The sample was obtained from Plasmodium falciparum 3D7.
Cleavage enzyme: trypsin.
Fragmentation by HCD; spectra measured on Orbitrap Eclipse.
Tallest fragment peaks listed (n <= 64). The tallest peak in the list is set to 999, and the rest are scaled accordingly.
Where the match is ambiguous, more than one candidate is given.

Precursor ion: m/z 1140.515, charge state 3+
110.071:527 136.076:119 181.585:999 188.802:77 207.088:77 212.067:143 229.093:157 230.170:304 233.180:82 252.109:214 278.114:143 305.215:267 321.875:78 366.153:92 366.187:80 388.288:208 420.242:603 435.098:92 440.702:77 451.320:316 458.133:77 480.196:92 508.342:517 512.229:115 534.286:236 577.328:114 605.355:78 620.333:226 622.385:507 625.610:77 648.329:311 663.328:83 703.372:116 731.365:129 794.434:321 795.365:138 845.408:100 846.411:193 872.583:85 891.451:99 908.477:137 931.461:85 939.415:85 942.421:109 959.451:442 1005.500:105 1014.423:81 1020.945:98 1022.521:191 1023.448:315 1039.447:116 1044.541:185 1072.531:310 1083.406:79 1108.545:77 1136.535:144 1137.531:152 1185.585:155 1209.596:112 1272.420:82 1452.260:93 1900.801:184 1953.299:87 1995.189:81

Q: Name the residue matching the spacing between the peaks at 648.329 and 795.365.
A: The peaks are 147.036 apart, matching methionine (M) with oxidation with residue mass 147.035.

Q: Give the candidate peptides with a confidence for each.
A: [+304.2071]-DNNM[+15.9949]NNIHNNNNNNYNYNNGDNGK[+304.2071] (0.99)

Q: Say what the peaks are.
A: imm H at 110.071; imm Y at 136.076; internal NN at 229.093; internal HN at 252.109; internal NY at 278.114; cleaved tag at 305.215; internal HNN at 366.153; b1 at 420.242; y1 at 451.320; internal HNNN at 480.196; y2 at 508.342; b2 at 534.286; y3-NH3 at 605.355; a3 at 620.333; y3 at 622.385; b3 at 648.329; b4-CH4SO at 731.365; y5 at 794.434; b4 at 795.365; b5-CH4SO at 845.408; y6-NH3 at 891.451; y6 at 908.477; b6-CH4SO at 959.451; y7-NH3 at 1005.500; y7 at 1022.521; b6 at 1023.448; b7-CH4SO at 1072.531; a7 at 1108.545; b7 at 1136.535; b7 isotope at 1137.531; y8 at 1185.585; b8-CH4SO at 1209.596

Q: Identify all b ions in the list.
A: b1, b2, b3, b4, b6 and b7.

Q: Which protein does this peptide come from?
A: Uncharacterized protein (PF3D7_0704300, A0A143ZVW7), residues 1039 to 1062.

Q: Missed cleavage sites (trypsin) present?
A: Zero.

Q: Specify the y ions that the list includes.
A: y1, y2, y3, y5, y6, y7 and y8.